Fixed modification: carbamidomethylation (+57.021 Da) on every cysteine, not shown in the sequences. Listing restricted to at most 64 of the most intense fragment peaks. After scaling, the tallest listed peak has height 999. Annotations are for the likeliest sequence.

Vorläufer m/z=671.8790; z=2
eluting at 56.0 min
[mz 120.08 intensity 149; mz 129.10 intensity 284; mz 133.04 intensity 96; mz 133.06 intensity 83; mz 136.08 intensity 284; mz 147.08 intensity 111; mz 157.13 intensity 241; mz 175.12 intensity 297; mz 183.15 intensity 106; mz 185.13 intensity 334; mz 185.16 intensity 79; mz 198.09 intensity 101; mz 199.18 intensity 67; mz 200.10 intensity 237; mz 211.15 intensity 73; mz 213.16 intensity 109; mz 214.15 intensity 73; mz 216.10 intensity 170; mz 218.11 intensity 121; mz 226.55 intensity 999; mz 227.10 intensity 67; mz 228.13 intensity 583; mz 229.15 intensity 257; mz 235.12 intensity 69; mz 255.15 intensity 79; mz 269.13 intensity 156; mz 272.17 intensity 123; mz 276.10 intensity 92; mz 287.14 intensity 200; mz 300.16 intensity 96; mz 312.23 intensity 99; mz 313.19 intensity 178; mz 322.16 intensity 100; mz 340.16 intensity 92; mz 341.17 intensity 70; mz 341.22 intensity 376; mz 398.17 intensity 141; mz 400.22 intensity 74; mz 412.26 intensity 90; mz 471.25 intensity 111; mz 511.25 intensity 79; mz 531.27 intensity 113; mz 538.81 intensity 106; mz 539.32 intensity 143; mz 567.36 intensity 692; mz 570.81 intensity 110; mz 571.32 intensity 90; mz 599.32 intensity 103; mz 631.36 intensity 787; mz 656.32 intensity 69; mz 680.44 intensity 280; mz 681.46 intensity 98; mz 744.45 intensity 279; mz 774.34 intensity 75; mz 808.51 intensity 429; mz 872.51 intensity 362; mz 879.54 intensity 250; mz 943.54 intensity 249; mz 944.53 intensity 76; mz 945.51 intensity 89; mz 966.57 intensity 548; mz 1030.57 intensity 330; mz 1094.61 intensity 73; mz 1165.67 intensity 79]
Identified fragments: y1 +R at 175.12, y2 +M(+15.99) at 322.16, y5 +PVL at 631.36, y6 +L at 744.45, y7 +Q at 872.51, y8 +A at 943.54, y9 +S at 1030.57, b2 +IA at 185.13, b3 +Q at 313.19, b4 +S at 400.22, b5 +A at 471.25, b6 +Q at 599.32, y5-CH4SO at 567.36, y6-CH4SO at 680.44, y7-CH4SO at 808.51, y8-CH4SO at 879.54, y9-CH4SO at 966.57, y10-H2O++ at 570.81, y11-CH4SO at 1165.67, a2 at 157.13, a6 at 571.32, int AQS-H2O at 269.13, int AQS at 287.14
Putative peptide: IAQSAQLPVLM(+15.99)R
Match confidence: 0.99
Molecular formula: C58H103N17O17S; Theoretical neutral mass: 1341.7439 Da; Precursor mass error: -0.3 ppm; Bond coverage: 8 of 11; Protein match: ABC transporter permease (CBS1_08015, A0ABX5QVH9); Position in protein: 172-183; Neutral mass: 1341.743 Da; Cleavage: one end was not made by the enzyme; Order not fixed by the main ion series: I1-A2, P8-L10

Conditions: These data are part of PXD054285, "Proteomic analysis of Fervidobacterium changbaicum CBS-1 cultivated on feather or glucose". Derived from Fervidobacterium changbaicum. Recorded for this sample: strain: CBS-1; genome: CP026721. Digestion of the proteins employed trypsin. Spectrometer: Orbitrap Exploris 480.